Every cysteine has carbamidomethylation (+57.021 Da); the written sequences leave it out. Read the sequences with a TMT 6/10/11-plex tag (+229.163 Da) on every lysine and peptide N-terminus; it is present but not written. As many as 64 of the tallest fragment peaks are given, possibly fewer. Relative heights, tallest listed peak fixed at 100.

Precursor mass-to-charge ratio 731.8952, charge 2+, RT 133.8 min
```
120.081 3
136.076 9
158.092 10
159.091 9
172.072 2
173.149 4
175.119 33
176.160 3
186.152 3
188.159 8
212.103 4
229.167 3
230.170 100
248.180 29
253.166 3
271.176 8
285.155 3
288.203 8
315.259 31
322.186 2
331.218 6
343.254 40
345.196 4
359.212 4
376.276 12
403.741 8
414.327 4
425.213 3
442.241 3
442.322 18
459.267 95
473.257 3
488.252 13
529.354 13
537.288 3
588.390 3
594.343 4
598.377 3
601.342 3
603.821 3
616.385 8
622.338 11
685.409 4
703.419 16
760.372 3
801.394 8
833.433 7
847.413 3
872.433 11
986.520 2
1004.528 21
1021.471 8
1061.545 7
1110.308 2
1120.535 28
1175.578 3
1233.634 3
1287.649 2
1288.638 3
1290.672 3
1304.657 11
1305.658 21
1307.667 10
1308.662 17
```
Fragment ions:
158.09	y1-17
159.09	W immonium
172.07	internal GN
175.12	y1
230.17	intact tag
271.18	y2-17
285.16	internal GNL
288.20	y2
315.26	a1
343.25	b1
414.33	a2
442.24	y4-17
442.32	b2
459.27	y4
529.35	b3
588.39	a4
598.38	b4-18
616.39	b4
685.41	b5-18
703.42	b5
760.37	y6
847.41	y7
986.52	b7-18
1004.53	b7
1021.47	y9
1061.55	b8
1120.54	y10
1175.58	b9
Plausible peptides: {"IVSSSWDGNLR": "99%"}
Modifications: only the fixed ones; Chemical formula: C61[13C]4H104N17[15N]O20; Intensity explained: 66%; Cleavages seen: 9 of 10; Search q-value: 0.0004; Precursor neutral mass: 1461.776 Da

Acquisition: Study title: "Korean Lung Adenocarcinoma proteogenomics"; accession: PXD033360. The sample was taken from Homo sapiens. Sample conditions: material: lung tissue; clinical group: never-smoker lung adenocarcinoma without EGFR or ALK alteration; extract: tryptic peptides, high-pH reversed-phase fraction, global proteome; fraction: 6. The proteins underwent trypsin digestion. MS instrument: Q Exactive | fragmentation: HCD.